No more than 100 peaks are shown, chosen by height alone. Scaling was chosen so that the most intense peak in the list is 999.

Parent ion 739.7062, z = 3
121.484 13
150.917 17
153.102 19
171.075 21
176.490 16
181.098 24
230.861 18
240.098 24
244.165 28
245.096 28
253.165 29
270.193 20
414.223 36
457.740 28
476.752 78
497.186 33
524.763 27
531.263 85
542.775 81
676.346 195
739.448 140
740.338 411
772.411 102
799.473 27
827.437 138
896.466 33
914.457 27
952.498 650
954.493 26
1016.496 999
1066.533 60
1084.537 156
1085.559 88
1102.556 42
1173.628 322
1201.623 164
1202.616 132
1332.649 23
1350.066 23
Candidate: IRPTSSGQSTSVPM[+15.9949]QINNQR
Confidence: 90%
Mods: oxidation on M14
Share of listed intensity explained: 70%
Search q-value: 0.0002
Protein match: Protein DDI1 homolog 2 isoform X1 (LOC113495725, A0A7E5VQI8)
Protein positions: 389-408
Organism: Trichoplusia ni
Measured neutral mass: 2216.097 Da
Residues whose order the peaks leave open: I1-R2, P3-Q8, T10-S11, P13-M14, Q15-I16, N17-R20
Fragment ions: 1016.496 y(8), 952.498 y(8)-CH4SO, 1173.628 a(12), 1201.623 b(12), 1084.537 b(11)-H2O, 827.437 b(8), 1202.616 b(12) isotope, 772.411 y(6), 531.263 y(4), 542.775 b(11)-H2O(2+), 1102.556 b(11), 414.223 b(8)(2+), 896.466 b(9)-H2O, 253.165 b(2)-NH3, 457.740 b(9)(2+), 245.096 PM[+15.9949] internal, 914.457 b(9), 270.193 b(2)

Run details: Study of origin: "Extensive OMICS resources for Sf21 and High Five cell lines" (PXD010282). Organisms in this study: Spodoptera frugiperda and Trichoplusia ni. The sample: strain: High Five; material: cells; extract: tryptic peptides, high pH reversed-phase prefractionated; method: MaxQuant Andromeda peak list, HCD FTMS. Digest: trypsin. The software merged each recognised isotope cluster into one peak at charge 1.